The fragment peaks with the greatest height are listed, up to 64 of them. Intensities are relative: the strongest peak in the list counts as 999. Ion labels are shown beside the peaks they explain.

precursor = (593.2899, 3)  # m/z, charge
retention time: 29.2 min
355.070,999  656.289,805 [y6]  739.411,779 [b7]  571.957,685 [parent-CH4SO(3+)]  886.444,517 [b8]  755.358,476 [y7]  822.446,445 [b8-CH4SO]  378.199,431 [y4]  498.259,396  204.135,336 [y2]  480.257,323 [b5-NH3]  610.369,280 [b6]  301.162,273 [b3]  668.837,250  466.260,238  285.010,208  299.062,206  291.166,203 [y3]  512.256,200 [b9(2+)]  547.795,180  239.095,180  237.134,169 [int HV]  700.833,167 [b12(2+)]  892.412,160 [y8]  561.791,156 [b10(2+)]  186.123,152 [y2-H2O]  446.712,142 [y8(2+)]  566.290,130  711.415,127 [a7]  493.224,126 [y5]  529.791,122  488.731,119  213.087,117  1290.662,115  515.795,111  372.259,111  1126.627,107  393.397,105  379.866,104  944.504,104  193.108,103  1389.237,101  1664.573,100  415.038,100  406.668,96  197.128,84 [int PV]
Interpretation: SGRPVLEM[+15.9949]HVYDSSGK
Confidence: 99%
Modified residues: oxidation on M8
Chemical formula: C75H120N22O26S
Error: +0.8 ppm
Matched intensity: 62%
Bonds covered: 10 of 15
Protein: Protein TolB homolog (CT0636, Q8KEQ0)
Taxon: Chlorobaculum tepidum
Precursor neutral mass: 1776.848 Da

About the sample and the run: The specimen is from Chlorobaculum tepidum TLS. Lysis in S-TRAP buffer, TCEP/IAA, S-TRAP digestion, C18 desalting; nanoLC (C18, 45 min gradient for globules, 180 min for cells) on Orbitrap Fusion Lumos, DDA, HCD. Conditions of this sample: material: extracellular sulfur globules; time: 20 hours post incubation. Digestion enzyme: trypsin. The experiment used HCD for fragmentation.